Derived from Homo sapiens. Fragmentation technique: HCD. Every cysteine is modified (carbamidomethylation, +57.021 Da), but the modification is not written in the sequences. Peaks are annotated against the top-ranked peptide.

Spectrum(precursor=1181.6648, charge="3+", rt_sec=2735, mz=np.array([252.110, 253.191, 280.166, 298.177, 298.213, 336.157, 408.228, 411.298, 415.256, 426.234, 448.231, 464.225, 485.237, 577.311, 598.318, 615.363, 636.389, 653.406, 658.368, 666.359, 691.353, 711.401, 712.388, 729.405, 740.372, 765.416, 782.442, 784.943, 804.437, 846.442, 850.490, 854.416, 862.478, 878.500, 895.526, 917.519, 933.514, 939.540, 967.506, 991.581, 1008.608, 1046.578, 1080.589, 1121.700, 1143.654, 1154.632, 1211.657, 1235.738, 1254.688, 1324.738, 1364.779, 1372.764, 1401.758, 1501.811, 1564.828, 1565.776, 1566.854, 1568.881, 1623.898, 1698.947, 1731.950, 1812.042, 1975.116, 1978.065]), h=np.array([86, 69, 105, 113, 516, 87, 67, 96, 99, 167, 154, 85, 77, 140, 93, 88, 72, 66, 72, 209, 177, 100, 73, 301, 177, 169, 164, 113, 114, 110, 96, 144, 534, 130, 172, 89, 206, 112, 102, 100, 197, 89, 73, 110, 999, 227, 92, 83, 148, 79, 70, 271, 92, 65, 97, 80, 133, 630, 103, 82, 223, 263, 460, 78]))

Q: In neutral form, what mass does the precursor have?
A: Take the m/z, subtract 1.00728, multiply what remains by 3, and you get 3541.973 Da.

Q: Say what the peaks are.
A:
ion	m/z
y4	415.256
y6 +HN	666.359
y7 +V	765.416
y8 +P	862.478
y9 +A	933.514
y11 +PL	1143.654
y13 +TQ	1372.764
y15 +PV	1568.881
y15 2+	784.943
y16 +Y	1731.950
y21 2+	1154.632
y22 2+ +N	1211.657
y24 2+ +LL	1324.738
y28 2+	1566.854
b3 +ALL	298.213
b4 +L	411.298
b6 +NQ	653.406
b7 +E	782.442
b8 +L	895.526
b9 +L	1008.608
b10 +L	1121.700
b11 +N	1235.738
b15	1698.947
b16 +I	1812.042
b17 +Y	1975.116
y12-NH3	1254.688
y19-H2O 2+	1046.578
b8-NH3	878.500
b9-NH3	991.581
internal HN	252.110
internal PVT-H2O	280.166
internal PVT	298.177
internal LNPT	426.234
internal PVHN	448.231
internal PTHQ	464.225
internal LNQE	485.237
internal PTHQI	577.311
internal PLAPVH	615.363
internal PVHNPI	658.368
internal PTHQIY	740.372

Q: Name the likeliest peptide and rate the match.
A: ALLLNQELLLNPTHQIYPVTQPLAPVHNPISV [99%]

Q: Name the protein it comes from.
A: Beta-casein (CSN2, P05814), residues 195 to 226.